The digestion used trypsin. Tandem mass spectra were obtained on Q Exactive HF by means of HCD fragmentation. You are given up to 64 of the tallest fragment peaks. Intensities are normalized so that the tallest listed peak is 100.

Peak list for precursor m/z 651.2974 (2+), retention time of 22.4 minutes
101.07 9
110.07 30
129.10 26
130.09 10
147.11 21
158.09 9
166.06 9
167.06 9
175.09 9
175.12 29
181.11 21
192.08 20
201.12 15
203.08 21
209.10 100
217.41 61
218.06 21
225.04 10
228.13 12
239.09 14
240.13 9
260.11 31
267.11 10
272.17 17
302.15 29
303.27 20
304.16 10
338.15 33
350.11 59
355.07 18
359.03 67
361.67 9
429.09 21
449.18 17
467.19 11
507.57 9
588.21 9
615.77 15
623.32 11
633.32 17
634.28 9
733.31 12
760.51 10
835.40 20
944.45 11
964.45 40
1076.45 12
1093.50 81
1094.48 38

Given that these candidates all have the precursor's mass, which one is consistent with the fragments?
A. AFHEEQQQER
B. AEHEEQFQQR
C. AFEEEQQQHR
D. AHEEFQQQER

Answer: D
b and y ions matched to peaks: 3 for A, 6 for B, 2 for C and 9 for D.

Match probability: 99%
Assigned peaks: 175.12 = y1+, 304.16 = y2+, 835.40 = y6+, 964.45 = y7+, 1093.50 = y8+, 615.77 = y9++, 209.10 = b2+, 338.15 = b3+, 467.19 = b4+, 158.09 = y1-NH3+, 1076.45 = y8-NH3+, 449.18 = b4-H2O+, 181.11 = a2+, 101.07 = imm(Q), 110.07 = imm(H)